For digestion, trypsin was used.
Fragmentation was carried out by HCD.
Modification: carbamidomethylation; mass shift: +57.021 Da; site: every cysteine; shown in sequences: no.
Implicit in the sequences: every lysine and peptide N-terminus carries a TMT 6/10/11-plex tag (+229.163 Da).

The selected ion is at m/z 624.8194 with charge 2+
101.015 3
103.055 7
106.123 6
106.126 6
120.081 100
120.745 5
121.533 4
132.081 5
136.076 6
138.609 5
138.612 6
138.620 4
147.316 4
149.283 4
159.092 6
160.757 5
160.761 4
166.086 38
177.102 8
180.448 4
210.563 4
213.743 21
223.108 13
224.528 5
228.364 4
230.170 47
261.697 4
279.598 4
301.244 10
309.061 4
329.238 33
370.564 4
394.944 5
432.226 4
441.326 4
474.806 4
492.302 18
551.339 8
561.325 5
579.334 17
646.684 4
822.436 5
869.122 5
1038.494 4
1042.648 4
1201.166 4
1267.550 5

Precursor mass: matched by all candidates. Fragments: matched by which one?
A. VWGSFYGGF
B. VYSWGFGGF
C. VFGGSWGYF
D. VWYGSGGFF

Final answer: B, VYSWGFGGF. b and y ions matched: 3 for A, 6 for B, 2 for C and 3 for D.

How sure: 90%
Assigned peaks: {"y1": 166.086, "y2": 223.108, "b1": 329.238, "b2": 492.302, "b3": 579.334, "b5": 822.436, "b3-H2O": 561.325, "a1": 301.244, "a3": 551.339, "Imm-F": 120.081, "Imm-Y": 136.076, "Imm-W": 159.092, "cleaved tag": 230.170}